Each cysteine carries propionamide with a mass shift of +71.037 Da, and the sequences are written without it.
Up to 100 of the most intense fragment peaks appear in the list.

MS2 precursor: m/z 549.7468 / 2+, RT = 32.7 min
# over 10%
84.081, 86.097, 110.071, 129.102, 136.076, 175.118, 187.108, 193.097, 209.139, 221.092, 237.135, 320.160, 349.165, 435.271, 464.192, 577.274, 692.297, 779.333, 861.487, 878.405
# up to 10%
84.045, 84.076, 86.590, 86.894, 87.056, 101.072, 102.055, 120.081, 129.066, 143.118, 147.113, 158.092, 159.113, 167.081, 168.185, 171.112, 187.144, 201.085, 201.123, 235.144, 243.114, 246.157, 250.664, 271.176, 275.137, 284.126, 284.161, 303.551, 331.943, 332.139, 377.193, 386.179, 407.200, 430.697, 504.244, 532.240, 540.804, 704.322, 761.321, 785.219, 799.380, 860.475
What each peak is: y1 +R at 175.12, y2 +C at 349.17, y3 +D at 464.19, y4 +I at 577.27, y5 +D at 692.30, y6 +S at 779.33, y7 +V at 878.41, b2 +GY at 221.09, b3 +V at 320.16, y1-NH3 at 158.09, y2-NH3 at 332.14, y6-H2O at 761.32, y7-H2O++ at 430.70, a2 at 193.10, internal VS-CO at 159.11, internal VS at 187.11, imm(L/I) at 86.10, imm(Y) at 136.08
Ranked matches: {"GYVSDIDCR": "99%"}
Monoisotopic mass: 1097.4812 Da
Backbone bonds with an ion: 7 of 8
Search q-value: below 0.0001
Source protein: Glutamate--cysteine ligase (GCLC, A0A3Q1MN33)
Protein's organism: Bos taurus
Neutral mass: 1097.479 Da

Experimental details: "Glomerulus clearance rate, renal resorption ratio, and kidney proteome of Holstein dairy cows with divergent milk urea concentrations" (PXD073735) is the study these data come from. The sample analysed here came from Bos taurus. The sample: strain: German Holstein; material: kidney cortex and medulla; medium: total mixed ration, 15% crude protein. The enzyme used for digestion was trypsin. MS used: Q Exactive HF.